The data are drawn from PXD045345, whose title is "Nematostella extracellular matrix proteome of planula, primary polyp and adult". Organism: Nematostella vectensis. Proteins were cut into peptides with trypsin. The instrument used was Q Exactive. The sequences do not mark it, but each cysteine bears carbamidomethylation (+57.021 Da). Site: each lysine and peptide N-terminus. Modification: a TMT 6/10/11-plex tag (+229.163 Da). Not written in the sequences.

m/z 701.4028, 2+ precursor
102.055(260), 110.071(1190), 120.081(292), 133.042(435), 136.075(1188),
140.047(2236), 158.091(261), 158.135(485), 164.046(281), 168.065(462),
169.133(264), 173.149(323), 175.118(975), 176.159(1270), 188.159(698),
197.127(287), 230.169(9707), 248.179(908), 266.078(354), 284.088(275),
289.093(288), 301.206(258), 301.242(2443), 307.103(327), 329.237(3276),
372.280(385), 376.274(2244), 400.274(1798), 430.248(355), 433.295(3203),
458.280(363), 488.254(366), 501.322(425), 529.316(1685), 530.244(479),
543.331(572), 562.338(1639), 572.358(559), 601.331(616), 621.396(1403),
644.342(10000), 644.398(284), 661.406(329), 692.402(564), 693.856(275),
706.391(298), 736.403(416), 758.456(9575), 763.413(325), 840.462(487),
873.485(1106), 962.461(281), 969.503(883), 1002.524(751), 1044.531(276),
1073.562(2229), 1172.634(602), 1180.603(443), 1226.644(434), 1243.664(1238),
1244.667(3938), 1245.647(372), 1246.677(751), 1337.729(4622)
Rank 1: VAEDPVEGK
ID confidence: 0.99
Competing matches: none
Mods: only the fixed ones
Calculated mass: 1400.7917 Da
Precursor mass error: -0.5 ppm
Explained intensity: 62%
Bonds covered: 8 of 8
Precursor neutral mass: 1400.791 Da
Ions assigned:
* 102.06 = imm E
* 169.13 = internal PV-28
* 197.13 = internal PV
* 230.17 = intact tag
* 301.24 = a1
* 329.24 = b1
* 372.28 = a2
* 376.27 = y1
* 400.27 = b2
* 433.30 = y2
* 501.32 = a3
* 529.32 = b3
* 562.34 = y3
* 644.34 = b4
* 661.41 = y4
* 758.46 = y5
* 840.46 = b6
* 873.49 = y6
* 969.50 = b7
* 1002.52 = y7
* 1073.56 = y8